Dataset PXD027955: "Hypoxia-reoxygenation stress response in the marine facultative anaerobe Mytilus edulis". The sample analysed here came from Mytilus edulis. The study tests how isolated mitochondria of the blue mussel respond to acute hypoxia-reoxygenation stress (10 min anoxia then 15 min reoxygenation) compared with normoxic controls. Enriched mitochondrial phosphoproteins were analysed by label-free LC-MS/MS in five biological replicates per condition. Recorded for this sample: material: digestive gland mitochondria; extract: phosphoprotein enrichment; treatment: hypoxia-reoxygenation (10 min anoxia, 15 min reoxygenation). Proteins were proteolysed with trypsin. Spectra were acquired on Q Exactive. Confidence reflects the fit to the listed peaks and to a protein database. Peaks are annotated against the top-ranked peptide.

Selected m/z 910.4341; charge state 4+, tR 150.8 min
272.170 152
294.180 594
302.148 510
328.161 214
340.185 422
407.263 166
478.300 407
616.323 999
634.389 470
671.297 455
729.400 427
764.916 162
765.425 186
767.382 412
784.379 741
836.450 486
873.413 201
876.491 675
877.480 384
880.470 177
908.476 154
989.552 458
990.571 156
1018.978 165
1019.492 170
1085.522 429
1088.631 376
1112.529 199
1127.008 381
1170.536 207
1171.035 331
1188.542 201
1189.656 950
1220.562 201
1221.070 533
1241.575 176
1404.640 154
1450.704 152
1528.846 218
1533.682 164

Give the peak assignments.
y2 = 294.180; y3 = 407.263; y4 = 478.300; y6 = 634.389; y8 = 836.450; y10 = 1112.529; y11 = 1241.575; y12 = 1404.640; y13 = 1533.682; y17^2 = 1018.978; y19^2 = 1127.008; y20^2 = 1170.536; y21^2 = 1221.070; b4 = 328.161; b7 = 671.297; b8 = 784.379; b11 = 1085.522; int(PFG) = 302.148; y20^2 13C = 1171.035

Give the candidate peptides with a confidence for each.
AAQGIDDIPFGITSN[Deamidated]TDIFKEYEM[Oxidation]ESDGVALFK
How sure: 0.90

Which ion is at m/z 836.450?
m/z 836.450: y8, the last 8 residues (SDGVALFK), charge 1+.

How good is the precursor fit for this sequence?
The calculated m/z comes out at 910.4328, for an error of +1.4 ppm.

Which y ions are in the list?
y2, y3, y4, y6, y8, y10, y11, y12, y13, y17, y19, y20 and y21.

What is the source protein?
Protein disulfide-isomerase (MEDL_49254, A0A8S3TYR7), residues 171 to 203.